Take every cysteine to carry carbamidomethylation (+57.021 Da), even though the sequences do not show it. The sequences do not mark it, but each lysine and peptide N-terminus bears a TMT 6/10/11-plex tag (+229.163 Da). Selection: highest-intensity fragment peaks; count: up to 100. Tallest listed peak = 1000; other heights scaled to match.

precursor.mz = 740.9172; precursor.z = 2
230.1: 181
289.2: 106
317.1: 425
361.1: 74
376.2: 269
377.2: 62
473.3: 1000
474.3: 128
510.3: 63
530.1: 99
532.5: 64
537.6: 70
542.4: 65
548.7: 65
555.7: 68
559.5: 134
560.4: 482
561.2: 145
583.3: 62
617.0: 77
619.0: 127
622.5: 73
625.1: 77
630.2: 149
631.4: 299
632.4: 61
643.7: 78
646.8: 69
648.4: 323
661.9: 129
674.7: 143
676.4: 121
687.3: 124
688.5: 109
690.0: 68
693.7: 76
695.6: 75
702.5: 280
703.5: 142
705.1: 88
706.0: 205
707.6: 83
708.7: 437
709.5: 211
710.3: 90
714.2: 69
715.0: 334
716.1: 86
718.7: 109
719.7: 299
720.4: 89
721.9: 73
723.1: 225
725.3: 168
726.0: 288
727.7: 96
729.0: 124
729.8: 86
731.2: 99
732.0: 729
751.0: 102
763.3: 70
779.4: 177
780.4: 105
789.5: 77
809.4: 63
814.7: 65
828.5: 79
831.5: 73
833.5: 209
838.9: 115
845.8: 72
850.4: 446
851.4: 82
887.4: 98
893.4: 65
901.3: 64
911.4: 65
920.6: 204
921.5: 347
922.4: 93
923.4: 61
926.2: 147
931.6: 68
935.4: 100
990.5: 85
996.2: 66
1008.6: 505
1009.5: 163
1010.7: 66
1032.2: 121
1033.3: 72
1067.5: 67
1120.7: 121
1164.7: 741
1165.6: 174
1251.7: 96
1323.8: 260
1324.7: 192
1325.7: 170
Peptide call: SPFSMAASPK
Probability: 99%
Competing matches: n/a
PTMs: only the fixed ones
Chemical formula: C61[13C]8H111N13[15N]2O18S
Theoretical neutral mass: 1479.8161 Da
Precursor error: +2.5 ppm
Intensity explained: 49%
Backbone bonds with an ion: 9 of 9
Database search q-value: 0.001
Source protein: Ubinuclein-2 (UBN2, Q6ZU65)
Precursor neutral mass: 1479.820 Da
Ion assignments:
a1 289.2
b1 317.1
y1 376.2
y1 isotope 377.2
y2 473.3
y2 isotope 474.3
y3-H2O 542.4
y3 560.4
y3 isotope 561.2
y4 631.4
y4 isotope 632.4
b4 648.4
y5 702.5
y5 isotope 703.5
precursor-H2O 2+ 732.0
b5 779.4
b5 isotope 780.4
y6 833.5
b6 850.4
b6 isotope 851.4
y7 920.6
b7 921.5
b7 isotope 922.4
b8-H2O 990.5
b8 1008.6
b8 isotope 1009.5
y8 1067.5
y9 1164.7
y9 isotope 1165.6

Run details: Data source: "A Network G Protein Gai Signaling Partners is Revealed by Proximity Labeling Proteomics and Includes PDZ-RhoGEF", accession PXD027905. The sample material stems from Homo sapiens. Peptides were generated by digestion with trypsin. Setup: Orbitrap Fusion, CID. The fragment scans are low resolution (about ±0.5 m/z).